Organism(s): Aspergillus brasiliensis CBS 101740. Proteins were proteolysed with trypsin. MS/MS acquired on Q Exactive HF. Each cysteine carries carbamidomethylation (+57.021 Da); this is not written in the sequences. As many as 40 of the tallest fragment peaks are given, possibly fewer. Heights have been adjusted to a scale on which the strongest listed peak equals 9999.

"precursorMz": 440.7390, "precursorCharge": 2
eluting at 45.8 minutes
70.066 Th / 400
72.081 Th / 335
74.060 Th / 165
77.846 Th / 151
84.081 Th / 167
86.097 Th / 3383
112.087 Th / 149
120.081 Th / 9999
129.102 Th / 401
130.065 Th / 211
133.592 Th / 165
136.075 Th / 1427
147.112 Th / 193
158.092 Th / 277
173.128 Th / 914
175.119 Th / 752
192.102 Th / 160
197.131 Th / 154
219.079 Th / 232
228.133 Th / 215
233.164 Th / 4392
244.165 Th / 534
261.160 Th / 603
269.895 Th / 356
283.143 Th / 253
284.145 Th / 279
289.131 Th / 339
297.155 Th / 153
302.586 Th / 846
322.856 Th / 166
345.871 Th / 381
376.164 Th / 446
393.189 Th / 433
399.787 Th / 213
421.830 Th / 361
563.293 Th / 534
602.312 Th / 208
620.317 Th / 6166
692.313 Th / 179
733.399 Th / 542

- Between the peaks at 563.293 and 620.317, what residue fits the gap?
  The distance between the peaks is 57.024, which fits the residue mass of glycine (G), 57.021.

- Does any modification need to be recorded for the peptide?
  None to report.

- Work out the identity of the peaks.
  Imm-L/I at 86.097, Imm-R-NH3 at 112.087, Imm-F at 120.081, y1-NH3 at 158.092, y1 at 175.119, internal SM at 219.079, internal LGG at 228.133, a2 at 233.164, b2 at 261.160, y2-NH3 at 289.131, y3-NH3 at 376.164, y3 at 393.189, y5 at 563.293, y6-H2O at 602.312, y6 at 620.317, y7 at 733.399

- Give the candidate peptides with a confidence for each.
  FLGGISMR (99%)

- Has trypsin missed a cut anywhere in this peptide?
  It has none.